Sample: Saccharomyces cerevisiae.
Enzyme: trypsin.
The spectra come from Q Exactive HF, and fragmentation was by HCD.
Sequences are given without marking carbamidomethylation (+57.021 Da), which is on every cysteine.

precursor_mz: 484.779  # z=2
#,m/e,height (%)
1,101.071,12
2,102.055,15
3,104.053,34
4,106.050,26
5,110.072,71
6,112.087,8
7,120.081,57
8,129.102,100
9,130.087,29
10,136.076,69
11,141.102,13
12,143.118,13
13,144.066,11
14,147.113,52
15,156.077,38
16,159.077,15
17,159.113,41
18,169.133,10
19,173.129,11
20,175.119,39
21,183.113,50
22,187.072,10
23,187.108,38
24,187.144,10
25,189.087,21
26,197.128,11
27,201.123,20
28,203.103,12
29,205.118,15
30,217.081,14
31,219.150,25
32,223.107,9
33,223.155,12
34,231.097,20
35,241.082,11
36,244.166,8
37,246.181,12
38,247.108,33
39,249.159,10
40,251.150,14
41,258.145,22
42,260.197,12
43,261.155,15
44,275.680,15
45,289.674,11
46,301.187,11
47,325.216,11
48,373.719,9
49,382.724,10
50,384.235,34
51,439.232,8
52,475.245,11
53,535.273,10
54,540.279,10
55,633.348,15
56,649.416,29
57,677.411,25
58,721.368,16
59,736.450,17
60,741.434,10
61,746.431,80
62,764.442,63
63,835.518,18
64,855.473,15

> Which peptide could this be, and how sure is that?
INRPPVSVS
P(correct): 0.99

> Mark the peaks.
106.050	y1
112.087	immonium R-NH3
187.108	y2-H2O
205.118	y2
289.674	b5^2
373.719	b7-H2O^2
382.724	b7^2
384.235	b3
649.416	a6
677.411	b6
736.450	a7
741.434	y7
746.431	b7-H2O
764.442	b7
855.473	y8

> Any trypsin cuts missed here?
Zero missed sites.

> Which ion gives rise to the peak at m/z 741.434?
That peak, m/z 741.434, is y7: the last 7 residues (RPPVSVS), charge 1+.